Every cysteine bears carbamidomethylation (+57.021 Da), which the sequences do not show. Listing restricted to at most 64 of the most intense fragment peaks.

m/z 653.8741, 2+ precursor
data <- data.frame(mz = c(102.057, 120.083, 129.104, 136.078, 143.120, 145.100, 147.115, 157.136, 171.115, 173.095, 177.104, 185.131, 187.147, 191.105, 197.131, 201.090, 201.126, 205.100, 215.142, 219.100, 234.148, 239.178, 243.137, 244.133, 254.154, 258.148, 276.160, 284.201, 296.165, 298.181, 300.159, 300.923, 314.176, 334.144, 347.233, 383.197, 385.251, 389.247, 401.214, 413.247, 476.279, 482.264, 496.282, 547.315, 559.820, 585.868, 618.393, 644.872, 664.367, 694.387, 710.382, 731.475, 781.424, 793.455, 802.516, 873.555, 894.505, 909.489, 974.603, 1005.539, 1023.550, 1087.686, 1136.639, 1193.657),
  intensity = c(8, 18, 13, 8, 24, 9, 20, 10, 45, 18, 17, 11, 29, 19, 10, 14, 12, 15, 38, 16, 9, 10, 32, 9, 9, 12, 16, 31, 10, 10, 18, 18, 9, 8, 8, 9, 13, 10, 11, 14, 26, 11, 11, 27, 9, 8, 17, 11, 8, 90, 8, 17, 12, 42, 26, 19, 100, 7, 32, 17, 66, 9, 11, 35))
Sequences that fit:
  LGLETVFASIEK	0.99
Modified residues: none
Mass error: +12.0 ppm
Intensity explained: 62%
Backbone bonds with an ion: 11 of 11
Neutral mass: 1305.734 Da
Residues the ladder does not order: none
Marked peaks: 102.057 = immonium E; 120.083 = immonium F; 129.104 = y1-18; 143.120 = a2; 147.115 = y1; 171.115 = b2; 201.126 = TV internal; 215.142 = LE-28 internal; 243.137 = LE internal; 258.148 = y2-18; 276.160 = y2; 284.201 = b3; 300.159 = GLE internal; 385.251 = a4; 389.247 = y3; 413.247 = b4; 476.279 = y4; 496.282 = b5-18; 547.315 = y5; 559.820 = y10-18^2; 644.872 = p-18^2; 694.387 = y6; 793.455 = y7; 894.505 = y8; 1005.539 = y9-18; 1023.550 = y9; 1136.639 = y10; 1193.657 = y11

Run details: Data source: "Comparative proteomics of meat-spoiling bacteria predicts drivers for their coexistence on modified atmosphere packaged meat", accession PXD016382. Proteolytic enzyme: trypsin. How were the spectra acquired? On Q Exactive HF-X, using HCD.